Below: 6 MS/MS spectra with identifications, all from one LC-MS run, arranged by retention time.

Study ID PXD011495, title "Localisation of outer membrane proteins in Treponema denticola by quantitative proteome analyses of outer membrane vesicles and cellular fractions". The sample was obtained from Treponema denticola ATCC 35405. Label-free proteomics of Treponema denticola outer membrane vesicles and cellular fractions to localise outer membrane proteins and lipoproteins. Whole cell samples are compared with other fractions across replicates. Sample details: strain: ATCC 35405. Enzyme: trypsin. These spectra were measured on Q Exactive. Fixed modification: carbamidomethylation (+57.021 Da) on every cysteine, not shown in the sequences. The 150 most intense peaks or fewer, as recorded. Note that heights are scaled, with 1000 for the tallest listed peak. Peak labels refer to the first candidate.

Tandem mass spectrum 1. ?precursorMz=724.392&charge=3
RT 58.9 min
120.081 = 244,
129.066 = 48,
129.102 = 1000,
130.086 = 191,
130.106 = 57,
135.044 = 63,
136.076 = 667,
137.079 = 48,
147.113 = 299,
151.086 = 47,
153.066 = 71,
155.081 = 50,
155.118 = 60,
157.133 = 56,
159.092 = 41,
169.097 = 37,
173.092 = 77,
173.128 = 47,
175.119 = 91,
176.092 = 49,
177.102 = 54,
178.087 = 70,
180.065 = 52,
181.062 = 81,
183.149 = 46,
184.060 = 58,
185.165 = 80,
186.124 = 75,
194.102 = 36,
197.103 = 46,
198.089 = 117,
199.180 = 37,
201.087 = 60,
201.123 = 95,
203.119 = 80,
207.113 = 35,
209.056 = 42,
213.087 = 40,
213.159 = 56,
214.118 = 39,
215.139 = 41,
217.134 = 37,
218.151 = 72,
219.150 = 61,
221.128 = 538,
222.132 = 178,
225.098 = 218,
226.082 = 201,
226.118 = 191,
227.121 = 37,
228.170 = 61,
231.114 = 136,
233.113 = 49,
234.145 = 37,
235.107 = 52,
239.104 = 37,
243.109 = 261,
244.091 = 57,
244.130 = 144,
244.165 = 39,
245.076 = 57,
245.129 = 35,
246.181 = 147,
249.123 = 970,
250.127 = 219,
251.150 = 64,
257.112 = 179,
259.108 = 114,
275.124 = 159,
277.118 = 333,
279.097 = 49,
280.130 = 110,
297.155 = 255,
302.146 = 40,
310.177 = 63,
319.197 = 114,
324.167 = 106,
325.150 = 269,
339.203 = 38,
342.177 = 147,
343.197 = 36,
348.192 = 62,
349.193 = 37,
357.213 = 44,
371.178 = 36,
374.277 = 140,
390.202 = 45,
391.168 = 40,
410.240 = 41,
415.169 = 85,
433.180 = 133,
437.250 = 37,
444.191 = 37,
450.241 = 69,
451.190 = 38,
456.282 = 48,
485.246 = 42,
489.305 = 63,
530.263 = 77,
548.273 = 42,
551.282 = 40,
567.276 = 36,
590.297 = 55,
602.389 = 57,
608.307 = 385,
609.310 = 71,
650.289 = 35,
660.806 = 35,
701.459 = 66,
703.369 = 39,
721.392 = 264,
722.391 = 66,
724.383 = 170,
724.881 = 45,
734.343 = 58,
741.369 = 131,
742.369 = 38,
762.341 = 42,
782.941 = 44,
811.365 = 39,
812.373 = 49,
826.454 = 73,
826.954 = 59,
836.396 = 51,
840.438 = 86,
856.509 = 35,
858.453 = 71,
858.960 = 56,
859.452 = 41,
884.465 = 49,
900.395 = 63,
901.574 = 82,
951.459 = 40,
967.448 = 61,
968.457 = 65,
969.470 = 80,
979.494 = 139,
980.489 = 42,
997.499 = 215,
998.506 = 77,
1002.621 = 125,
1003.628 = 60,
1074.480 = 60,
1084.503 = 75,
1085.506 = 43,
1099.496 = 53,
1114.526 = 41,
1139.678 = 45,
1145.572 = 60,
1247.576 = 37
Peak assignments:
* 129.102 = y1-18
* 130.086 = y1-17
* 130.106 = y1-18 iso1
* 147.113 = y1
* 225.098 = b2-18
* 226.082 = b2-17
* 228.170 = y2-18
* 243.109 = b2
* 246.181 = y2
* 324.167 = b3-18
* 325.150 = b3-17
* 342.177 = b3
* 343.197 = internal-DKV
* 357.213 = internal-LDK
* 374.277 = y3
* 437.250 = b4-18
* 456.282 = internal-VLDK
* 489.305 = y4
* 602.389 = y5
* 701.459 = y6
* 826.454 = y16-64(2+)
* 826.954 = y16-64(2+) iso1
* 858.453 = y16(2+)
* 858.960 = y16(2+) iso1
* 900.395 = b9-18
* 901.574 = y8
* 1002.621 = y9
* 1003.628 = y9 iso1
* 1139.678 = y10
Plausible peptides:
* QNVLSGM(+15.99)GDLHTSIVLDKVK isolated at M+1, 99%
Molecular formula: C93H160N26O31S
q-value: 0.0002

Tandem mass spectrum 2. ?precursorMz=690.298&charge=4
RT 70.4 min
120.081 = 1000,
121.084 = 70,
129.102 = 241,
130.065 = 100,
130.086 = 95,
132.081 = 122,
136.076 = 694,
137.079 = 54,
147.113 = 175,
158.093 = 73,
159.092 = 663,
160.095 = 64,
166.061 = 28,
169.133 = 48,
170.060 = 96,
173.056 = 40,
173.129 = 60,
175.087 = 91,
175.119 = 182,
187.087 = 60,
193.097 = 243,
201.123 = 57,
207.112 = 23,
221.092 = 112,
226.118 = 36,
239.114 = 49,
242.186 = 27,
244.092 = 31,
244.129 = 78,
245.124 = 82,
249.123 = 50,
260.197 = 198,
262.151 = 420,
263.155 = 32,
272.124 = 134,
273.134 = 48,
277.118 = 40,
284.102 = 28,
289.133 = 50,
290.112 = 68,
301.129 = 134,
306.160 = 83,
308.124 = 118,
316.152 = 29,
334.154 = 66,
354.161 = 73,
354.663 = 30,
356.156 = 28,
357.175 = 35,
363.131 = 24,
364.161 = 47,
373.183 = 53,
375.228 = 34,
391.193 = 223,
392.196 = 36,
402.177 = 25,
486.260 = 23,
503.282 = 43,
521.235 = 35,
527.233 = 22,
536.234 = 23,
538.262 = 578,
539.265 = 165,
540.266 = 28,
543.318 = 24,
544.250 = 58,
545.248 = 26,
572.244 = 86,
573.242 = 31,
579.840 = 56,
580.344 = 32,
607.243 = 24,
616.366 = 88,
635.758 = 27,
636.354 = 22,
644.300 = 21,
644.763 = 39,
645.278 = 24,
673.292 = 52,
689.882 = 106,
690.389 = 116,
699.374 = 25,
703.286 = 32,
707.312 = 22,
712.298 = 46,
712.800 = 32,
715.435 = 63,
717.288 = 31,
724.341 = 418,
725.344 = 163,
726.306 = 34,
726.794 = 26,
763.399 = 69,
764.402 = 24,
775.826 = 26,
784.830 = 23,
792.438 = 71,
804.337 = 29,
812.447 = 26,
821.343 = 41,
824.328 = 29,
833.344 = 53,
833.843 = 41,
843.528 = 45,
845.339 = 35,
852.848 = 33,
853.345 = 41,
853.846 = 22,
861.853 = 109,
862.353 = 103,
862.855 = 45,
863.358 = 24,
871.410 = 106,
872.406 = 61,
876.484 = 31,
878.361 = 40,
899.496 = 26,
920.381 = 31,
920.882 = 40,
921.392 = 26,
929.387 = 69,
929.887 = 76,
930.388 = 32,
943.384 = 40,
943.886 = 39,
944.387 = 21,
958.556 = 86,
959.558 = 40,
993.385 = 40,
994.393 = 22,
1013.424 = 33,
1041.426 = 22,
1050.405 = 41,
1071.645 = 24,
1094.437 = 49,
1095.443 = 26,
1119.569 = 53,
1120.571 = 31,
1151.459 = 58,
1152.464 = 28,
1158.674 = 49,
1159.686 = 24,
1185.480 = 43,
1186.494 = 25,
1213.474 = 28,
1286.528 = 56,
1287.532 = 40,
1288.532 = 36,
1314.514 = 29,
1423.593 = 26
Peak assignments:
* 120.081 = imm. F
* 121.084 = imm. F iso1
* 136.076 = imm. Y
* 137.079 = imm. Y iso1
* 158.093 = y1-17
* 159.092 = imm. W
* 160.095 = imm. W iso1
* 173.056 = b2
* 175.119 = y1
* 193.097 = internal-GY-28
* 221.092 = internal-GY
* 239.114 = internal-HT
* 244.092 = internal-GDA
* 244.129 = a3
* 245.124 = y2-17
* 249.123 = internal-FE-28
* 262.151 = y2
* 263.155 = y2 iso1
* 272.124 = b3
* 273.134 = internal-YH-28
* 277.118 = internal-FE
* 301.129 = internal-YH
* 306.160 = internal-FW-28
* 334.154 = internal-FW
* 354.161 = y5-17(2+)
* 354.663 = y5-17(2+) iso1
* 373.183 = y3-18
* 391.193 = y3
* 392.196 = y3 iso1
* 402.177 = internal-YHT
* 521.235 = y4-17
* 536.234 = y12(3+)
* 538.262 = y4
* 539.265 = y4 iso1
* 540.266 = y4 iso2
* 544.250 = a5
* 572.244 = b5
* 645.278 = b12-17(2+)
* 673.292 = b6
* 707.312 = y5-17
* 712.298 = b7-18
* 717.288 = y11-17(2+)
* 724.341 = y5
* 725.344 = y5 iso1
* 775.826 = b14(2+)
* 833.344 = b15(2+)
* 833.843 = b15(2+) iso1
* 845.339 = b8
* 852.848 = b16-18(2+)
* 853.345 = b16-17(2+)
* 853.846 = b16-17(2+) iso1
* 861.853 = b16(2+)
* 862.353 = b16(2+) iso1
* 862.855 = b16(2+) iso2
* 863.358 = b16(2+) iso3
* 871.410 = y6
* 872.406 = y6 iso1
* 943.384 = b17(2+)
* 943.886 = b17(2+) iso1
* 944.387 = b17(2+) iso2
Plausible peptides:
* DGVYHTGDAAYRDEDGYFWFESR isolated at M+2, 99%
Molecular formula: C124H162N32O41
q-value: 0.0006

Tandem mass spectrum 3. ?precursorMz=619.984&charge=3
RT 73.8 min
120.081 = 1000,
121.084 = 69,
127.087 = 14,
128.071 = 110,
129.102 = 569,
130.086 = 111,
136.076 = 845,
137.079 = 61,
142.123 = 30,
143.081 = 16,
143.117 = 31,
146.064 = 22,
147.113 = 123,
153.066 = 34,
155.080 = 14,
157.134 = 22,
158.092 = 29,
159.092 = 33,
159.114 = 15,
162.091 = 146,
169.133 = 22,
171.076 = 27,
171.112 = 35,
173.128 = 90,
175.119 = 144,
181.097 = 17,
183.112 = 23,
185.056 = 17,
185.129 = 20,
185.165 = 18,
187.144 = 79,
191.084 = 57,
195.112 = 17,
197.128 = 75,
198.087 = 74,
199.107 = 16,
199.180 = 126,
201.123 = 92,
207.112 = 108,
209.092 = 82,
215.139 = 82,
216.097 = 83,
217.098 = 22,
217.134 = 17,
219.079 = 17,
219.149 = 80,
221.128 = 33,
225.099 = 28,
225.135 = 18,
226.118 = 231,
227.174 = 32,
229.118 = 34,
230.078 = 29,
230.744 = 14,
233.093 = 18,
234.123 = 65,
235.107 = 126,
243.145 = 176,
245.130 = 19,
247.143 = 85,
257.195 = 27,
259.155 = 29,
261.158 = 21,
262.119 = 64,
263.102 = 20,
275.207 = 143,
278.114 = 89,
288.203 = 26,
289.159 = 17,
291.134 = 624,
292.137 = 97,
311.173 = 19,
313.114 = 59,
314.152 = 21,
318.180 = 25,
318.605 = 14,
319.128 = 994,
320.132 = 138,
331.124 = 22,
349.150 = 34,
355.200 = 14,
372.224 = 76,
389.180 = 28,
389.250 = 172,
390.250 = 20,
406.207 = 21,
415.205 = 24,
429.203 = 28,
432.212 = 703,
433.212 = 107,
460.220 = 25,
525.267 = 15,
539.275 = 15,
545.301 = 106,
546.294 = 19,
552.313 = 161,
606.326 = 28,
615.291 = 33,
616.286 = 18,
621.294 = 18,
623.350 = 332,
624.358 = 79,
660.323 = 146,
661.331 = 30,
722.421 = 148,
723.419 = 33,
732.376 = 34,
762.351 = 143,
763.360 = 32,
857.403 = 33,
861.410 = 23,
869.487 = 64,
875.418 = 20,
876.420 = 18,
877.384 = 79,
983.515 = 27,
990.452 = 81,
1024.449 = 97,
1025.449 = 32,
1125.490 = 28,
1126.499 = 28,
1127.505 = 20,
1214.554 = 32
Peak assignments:
* 120.081 = imm. F
* 121.084 = imm. F iso1
* 129.102 = y1-18
* 130.086 = y1-17
* 136.076 = imm. Y
* 137.079 = imm. Y iso1
* 143.117 = internal-VA-28
* 147.113 = y1
* 162.091 = a1
* 171.112 = internal-VA
* 198.087 = internal-NT-18
* 199.180 = internal-LI-28
* 201.123 = internal-ID-28
* 207.112 = internal-AY-28
* 216.097 = internal-NT
* 217.098 = internal-NT iso1
* 219.149 = internal-FV-28
* 227.174 = internal-LI
* 229.118 = internal-ID
* 230.078 = internal-DN
* 234.123 = internal-NF-28
* 235.107 = internal-AY
* 243.145 = internal-NK
* 247.143 = internal-FV
* 257.195 = y2-18
* 262.119 = internal-NF
* 275.207 = y2
* 278.114 = internal-YN
* 291.134 = a2
* 292.137 = a2 iso1
* 313.114 = internal-DNT-18
* 318.180 = internal-FVA
* 319.128 = b2
* 320.132 = b2 iso1
* 331.124 = internal-DNT
* 349.150 = internal-AYN
* 372.224 = y3-17
* 389.250 = y3
* 390.250 = y3 iso1
* 406.207 = internal-YNK
* 432.212 = b3
* 433.212 = b3 iso1
* 545.301 = b4
* 552.313 = y4
* 606.326 = y5-17
* 623.350 = y5
* 624.358 = y5 iso1
* 660.323 = b5
* 661.331 = b5 iso1
* 722.421 = y6
* 723.419 = y6 iso1
* 857.403 = b7-18
* 869.487 = y7
* 875.418 = b7
* 876.420 = b7 iso1
Plausible peptides:
* (+26.02)-YELIDNTNFVAYNKK, 90%
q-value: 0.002

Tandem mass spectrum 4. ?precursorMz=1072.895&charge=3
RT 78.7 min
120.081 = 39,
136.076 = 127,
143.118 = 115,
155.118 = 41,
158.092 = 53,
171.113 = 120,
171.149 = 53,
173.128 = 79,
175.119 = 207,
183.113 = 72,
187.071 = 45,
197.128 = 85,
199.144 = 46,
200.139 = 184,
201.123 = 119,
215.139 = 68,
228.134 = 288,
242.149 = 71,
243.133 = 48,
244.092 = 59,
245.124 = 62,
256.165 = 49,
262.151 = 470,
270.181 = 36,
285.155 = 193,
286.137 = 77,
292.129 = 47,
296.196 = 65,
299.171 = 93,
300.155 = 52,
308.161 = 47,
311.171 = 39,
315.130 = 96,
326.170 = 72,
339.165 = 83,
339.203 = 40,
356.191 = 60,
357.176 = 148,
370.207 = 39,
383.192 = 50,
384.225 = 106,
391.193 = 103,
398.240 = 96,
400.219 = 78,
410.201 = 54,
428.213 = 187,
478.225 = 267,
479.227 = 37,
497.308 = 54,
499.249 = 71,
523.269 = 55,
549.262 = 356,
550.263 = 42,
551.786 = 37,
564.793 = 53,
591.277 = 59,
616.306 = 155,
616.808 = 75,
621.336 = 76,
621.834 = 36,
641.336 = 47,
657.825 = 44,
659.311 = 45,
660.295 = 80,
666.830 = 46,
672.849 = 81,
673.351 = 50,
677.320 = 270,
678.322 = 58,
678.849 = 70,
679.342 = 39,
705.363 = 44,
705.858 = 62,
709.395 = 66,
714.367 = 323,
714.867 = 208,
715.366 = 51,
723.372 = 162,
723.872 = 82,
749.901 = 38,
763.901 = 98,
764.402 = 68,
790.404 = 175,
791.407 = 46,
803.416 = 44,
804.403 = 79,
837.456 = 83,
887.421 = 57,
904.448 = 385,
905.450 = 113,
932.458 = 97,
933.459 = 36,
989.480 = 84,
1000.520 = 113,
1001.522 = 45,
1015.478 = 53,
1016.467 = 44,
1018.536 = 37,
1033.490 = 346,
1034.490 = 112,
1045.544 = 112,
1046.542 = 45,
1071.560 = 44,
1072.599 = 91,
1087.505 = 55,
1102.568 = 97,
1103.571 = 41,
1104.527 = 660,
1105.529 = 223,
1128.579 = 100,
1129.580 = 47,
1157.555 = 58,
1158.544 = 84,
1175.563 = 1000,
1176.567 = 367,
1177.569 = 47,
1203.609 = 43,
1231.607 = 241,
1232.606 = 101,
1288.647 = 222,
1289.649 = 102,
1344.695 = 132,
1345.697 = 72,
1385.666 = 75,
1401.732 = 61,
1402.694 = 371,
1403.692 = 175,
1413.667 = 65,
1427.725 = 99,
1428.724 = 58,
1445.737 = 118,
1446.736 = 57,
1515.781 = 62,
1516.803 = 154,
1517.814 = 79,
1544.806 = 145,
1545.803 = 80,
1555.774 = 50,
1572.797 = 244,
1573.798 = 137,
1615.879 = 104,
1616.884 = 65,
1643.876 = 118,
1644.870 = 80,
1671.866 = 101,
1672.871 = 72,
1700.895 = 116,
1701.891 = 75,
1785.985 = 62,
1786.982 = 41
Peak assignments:
* 136.076 = imm. Y
* 143.118 = internal-LG-28
* 158.092 = y1-17
* 171.113 = internal-LG
* 171.149 = internal-VV-28
* 173.128 = internal-TV-28
* 175.119 = y1
* 183.113 = internal-TV-18
* 187.071 = b2
* 197.128 = internal-LT-18
* 199.144 = internal-VV
* 200.139 = internal-IN-28
* 201.123 = internal-TV
* 215.139 = internal-LT
* 228.134 = internal-IN
* 242.149 = internal-LQ
* 243.133 = internal-LE
* 244.092 = internal-EN
* 245.124 = y2-17
* 256.165 = internal-VVG
* 262.151 = y2
* 270.181 = internal-VGI
* 285.155 = internal-GIN
* 292.129 = internal-YQ
* 299.171 = internal-NIA
* 300.155 = b3
* 315.130 = internal-AEN
* 339.165 = y6(2+)
* 356.191 = internal-NLQ
* 357.176 = b4
* 370.207 = internal-NIAA
* 384.225 = internal-VGIN
* 391.193 = y3
* 398.240 = internal-GINI
* 400.219 = a5
* 410.201 = b5-18
* 428.213 = b5
* 478.225 = y4
* 479.227 = y4 iso1
* 549.262 = y5
* 550.263 = y5 iso1
* 551.786 = b10(2+)
* 591.277 = b6
* 616.306 = b11(2+)
* 616.808 = b11(2+) iso1
* 659.311 = y6-18
* 660.295 = y6-17
* 672.849 = b12(2+)
* 673.351 = b12(2+) iso1
* 677.320 = y6
* 678.322 = y6 iso1
* 714.367 = b13-18(2+)
* 714.867 = b13-18(2+) iso1
* 715.366 = b13-18(2+) iso2
* 723.372 = b13(2+)
* 723.872 = b13(2+) iso1
* 763.901 = b14-18(2+)
* 764.402 = b14-18(2+) iso1
* 790.404 = y7
* 791.407 = y7 iso1
* 887.421 = y8-17
* 904.448 = y8
* 905.450 = y8 iso1
* 989.480 = b9
* 1015.478 = y9-18
* 1016.467 = y9-17
* 1033.490 = y9
* 1034.490 = y9 iso1
* 1087.505 = y10-17
* 1102.568 = b10
* 1103.571 = b10 iso1
* 1104.527 = y10
* 1105.529 = y10 iso1
* 1157.555 = y11-18
* 1158.544 = y11-17
* 1175.563 = y11
* 1176.567 = y11 iso1
* 1177.569 = y11 iso2
* 1203.609 = a11
* 1231.607 = b11
* 1232.606 = b11 iso1
* 1288.647 = y12
* 1289.649 = y12 iso1
* 1344.695 = b12
* 1345.697 = b12 iso1
* 1385.666 = y13-17
* 1402.694 = y13
* 1403.692 = y13 iso1
* 1427.725 = b13-18
* 1428.724 = b13-18 iso1
* 1445.737 = b13
* 1446.736 = b13 iso1
* 1515.781 = y14
* 1516.803 = a14
* 1517.814 = a14 iso1
* 1544.806 = b14
* 1545.803 = b14 iso1
* 1555.774 = y15-17
* 1572.797 = y15
* 1573.798 = y15 iso1
* 1615.879 = a15
* 1616.884 = a15 iso1
* 1643.876 = b15
* 1644.870 = b15 iso1
* 1671.866 = y16
* 1672.871 = y16 iso1
* 1700.895 = b16
* 1701.891 = b16 iso1
Plausible peptides:
* ADLGAYQNRLELTVVGINIAAENLQASESR isolated at M+1, 99%
Molecular formula: C137H227N41O48
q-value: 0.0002

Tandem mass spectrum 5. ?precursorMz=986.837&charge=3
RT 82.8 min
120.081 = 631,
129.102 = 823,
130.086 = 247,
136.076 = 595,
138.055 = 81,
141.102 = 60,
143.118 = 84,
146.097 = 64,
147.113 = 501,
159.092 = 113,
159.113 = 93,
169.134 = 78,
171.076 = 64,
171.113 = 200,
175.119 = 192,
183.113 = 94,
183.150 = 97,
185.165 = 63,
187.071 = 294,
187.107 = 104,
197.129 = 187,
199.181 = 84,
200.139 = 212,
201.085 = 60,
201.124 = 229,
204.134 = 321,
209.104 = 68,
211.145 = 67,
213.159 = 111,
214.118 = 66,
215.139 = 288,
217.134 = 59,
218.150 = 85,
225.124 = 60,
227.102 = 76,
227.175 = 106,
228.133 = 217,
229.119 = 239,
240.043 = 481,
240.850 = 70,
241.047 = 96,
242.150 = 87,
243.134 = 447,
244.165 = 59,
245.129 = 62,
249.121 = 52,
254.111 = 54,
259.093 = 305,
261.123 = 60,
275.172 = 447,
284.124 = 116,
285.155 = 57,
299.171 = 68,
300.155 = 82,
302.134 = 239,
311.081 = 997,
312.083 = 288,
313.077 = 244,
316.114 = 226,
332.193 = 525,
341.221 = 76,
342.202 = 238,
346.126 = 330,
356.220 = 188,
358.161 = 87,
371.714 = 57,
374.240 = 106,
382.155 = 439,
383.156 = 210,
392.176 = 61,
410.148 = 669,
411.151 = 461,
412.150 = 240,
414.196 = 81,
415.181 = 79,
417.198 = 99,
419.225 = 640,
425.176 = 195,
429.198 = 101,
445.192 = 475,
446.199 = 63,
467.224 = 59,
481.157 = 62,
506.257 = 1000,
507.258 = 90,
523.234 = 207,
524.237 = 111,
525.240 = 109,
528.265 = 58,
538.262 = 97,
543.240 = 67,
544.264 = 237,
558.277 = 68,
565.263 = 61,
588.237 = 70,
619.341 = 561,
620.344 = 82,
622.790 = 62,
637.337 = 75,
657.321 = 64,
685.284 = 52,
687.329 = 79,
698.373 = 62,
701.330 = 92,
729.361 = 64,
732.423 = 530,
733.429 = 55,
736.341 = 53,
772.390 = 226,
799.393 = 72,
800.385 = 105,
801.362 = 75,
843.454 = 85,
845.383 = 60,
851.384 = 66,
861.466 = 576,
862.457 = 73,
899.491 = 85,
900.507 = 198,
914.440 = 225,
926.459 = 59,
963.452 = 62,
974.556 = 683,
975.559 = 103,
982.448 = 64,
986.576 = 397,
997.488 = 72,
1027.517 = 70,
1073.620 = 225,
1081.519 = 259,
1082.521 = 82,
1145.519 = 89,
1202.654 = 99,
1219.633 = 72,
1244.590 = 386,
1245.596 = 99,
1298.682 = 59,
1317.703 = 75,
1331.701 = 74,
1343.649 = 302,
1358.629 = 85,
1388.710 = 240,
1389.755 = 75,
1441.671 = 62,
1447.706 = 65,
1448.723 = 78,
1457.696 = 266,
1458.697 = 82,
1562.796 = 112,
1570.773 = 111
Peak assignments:
* 129.102 = y1-18
* 130.086 = y1-17
* 136.076 = imm. Y
* 143.118 = internal-LG-28
* 147.113 = y1
* 159.113 = a2
* 171.113 = internal-LG
* 185.165 = internal-VI-28
* 187.071 = internal-GE
* 187.107 = b2
* 199.181 = internal-LL-28
* 200.139 = y2-18
* 201.124 = y2-17
* 209.104 = internal-HA
* 213.159 = internal-VI
* 214.118 = internal-VN
* 215.139 = internal-E(+14.02)V-28
* 218.150 = y2
* 225.124 = internal-E(+14.02)V-18
* 227.175 = internal-LL
* 228.133 = internal-NL
* 229.119 = internal-ID
* 243.134 = internal-E(+14.02)V
* 259.093 = internal-DE(+14.02)
* 275.172 = y3
* 284.124 = b3-18
* 285.155 = internal-NLG
* 300.155 = internal-LGE
* 302.134 = b3
* 316.114 = internal-GEE
* 332.193 = y4
* 342.202 = internal-EVI
* 346.126 = internal-SDE(+14.02)
* 356.220 = internal-E(+14.02)VI
* 358.161 = internal-DE(+14.02)V
* 414.196 = internal-NLGE
* 415.181 = internal-GEEV
* 417.198 = a4
* 419.225 = y5
* 425.176 = internal-DTHA
* 429.198 = internal-LGEE
* 445.192 = b4
* 446.199 = b4 iso1
* 467.224 = internal-IDTH
* 506.257 = y6
* 507.258 = y6 iso1
* 544.264 = b5
* 619.341 = y7
* 620.344 = y7 iso1
* 622.790 = b11(2+)
* 732.423 = y8
* 733.429 = y8 iso1
* 843.454 = y9-18
* 861.466 = y9
* 974.556 = y10
* 975.559 = y10 iso1
* 1073.620 = y11
* 1081.519 = b10
* 1082.521 = b10 iso1
* 1202.654 = y12
* 1244.590 = b11
* 1245.596 = b11 iso1
* 1331.701 = y13
* 1343.649 = b12
* 1457.696 = b13
* 1458.697 = b13 iso1
* 1570.773 = b14
Plausible peptides:
* VSDE(+14.02)VIDTHAYVNLGEEVIELLSSGGAK, 90%
Molecular formula: C129H208N32O47
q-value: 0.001

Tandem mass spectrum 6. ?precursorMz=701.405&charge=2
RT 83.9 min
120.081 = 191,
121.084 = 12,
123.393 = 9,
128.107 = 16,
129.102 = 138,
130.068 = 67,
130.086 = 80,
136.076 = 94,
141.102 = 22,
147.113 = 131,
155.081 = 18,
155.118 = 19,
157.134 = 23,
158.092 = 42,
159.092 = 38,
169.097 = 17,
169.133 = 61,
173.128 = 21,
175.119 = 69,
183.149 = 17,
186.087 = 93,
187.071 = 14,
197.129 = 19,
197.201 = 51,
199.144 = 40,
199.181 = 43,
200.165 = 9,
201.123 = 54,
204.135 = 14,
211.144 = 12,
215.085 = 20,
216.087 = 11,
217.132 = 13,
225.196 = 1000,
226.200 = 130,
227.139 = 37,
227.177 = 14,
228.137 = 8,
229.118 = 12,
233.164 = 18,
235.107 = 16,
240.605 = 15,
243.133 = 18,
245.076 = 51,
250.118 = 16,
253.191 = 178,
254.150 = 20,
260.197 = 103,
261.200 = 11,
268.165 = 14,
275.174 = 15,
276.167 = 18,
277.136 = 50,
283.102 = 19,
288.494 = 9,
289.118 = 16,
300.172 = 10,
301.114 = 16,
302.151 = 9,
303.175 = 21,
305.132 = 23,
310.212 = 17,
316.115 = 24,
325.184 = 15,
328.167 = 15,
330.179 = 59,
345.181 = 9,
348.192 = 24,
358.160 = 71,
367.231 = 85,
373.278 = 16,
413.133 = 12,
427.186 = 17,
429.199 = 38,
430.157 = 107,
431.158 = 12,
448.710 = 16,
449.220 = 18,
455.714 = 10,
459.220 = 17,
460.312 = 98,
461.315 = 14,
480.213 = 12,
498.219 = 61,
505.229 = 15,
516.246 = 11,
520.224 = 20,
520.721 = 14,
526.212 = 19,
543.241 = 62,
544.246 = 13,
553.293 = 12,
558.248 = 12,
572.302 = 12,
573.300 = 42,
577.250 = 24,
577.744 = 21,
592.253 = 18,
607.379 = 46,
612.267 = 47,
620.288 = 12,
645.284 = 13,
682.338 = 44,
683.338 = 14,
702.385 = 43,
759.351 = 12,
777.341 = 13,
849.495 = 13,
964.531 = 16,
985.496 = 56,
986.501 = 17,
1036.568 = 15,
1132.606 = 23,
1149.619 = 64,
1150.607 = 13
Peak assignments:
* 120.081 = imm. F
* 121.084 = imm. F iso1
* 129.102 = y1-18
* 130.086 = y1-17
* 147.113 = y1
* 158.092 = internal-NA-28
* 173.128 = internal-SI-28
* 186.087 = internal-NA
* 187.071 = internal-AD
* 199.181 = internal-IL-28
* 201.123 = internal-SI
* 225.196 = a2
* 226.200 = a2 iso1
* 227.177 = internal-IL
* 235.107 = internal-FS
* 243.133 = internal-EL
* 245.076 = internal-DE
* 253.191 = b2
* 260.197 = y2
* 261.200 = y2 iso1
* 301.114 = internal-NAD
* 316.115 = internal-ADE
* 330.179 = internal-LFS-18
* 348.192 = internal-LFS
* 358.160 = internal-DEL
* 367.231 = b3
* 373.278 = y3
* 429.199 = internal-ADEL
* 430.157 = internal-NADE
* 431.158 = internal-NADE iso1
* 460.312 = y4
* 461.315 = y4 iso1
* 505.229 = internal-DELF
* 553.293 = b5
* 607.379 = y5
* 682.338 = b6
* 683.338 = b6 iso1
* 849.495 = y7
* 964.531 = y8
* 1132.606 = y10-17
* 1149.619 = y10
Plausible peptides:
* (+26.02)-LINADELFSILK, 90%
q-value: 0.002